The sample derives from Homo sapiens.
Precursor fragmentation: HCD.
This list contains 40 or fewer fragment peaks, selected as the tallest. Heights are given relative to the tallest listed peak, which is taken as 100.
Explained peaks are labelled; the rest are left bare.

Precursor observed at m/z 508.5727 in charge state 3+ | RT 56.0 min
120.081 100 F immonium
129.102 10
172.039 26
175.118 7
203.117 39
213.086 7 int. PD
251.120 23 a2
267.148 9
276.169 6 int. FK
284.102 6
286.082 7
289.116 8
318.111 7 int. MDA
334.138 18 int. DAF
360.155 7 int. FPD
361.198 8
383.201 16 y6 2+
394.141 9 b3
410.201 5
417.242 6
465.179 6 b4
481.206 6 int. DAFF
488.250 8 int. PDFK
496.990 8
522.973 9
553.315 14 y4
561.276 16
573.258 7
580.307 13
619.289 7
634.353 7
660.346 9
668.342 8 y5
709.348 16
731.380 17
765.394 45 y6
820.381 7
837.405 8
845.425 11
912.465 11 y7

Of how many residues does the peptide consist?
The peptide is 12 residues long.

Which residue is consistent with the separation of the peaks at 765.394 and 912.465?
Delta = 147.071; match: phenylalanine (F) (residue mass 147.068).

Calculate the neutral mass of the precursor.
First m/z − 1.00728, then × 3: 1522.696 Da.

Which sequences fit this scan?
{"FMDAFFPDFKKM": "99%"}

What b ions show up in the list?
b3 and b4.

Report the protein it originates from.
Thioredoxin domain-containing protein 3 (NME8, Q8N427), residues 299 to 310.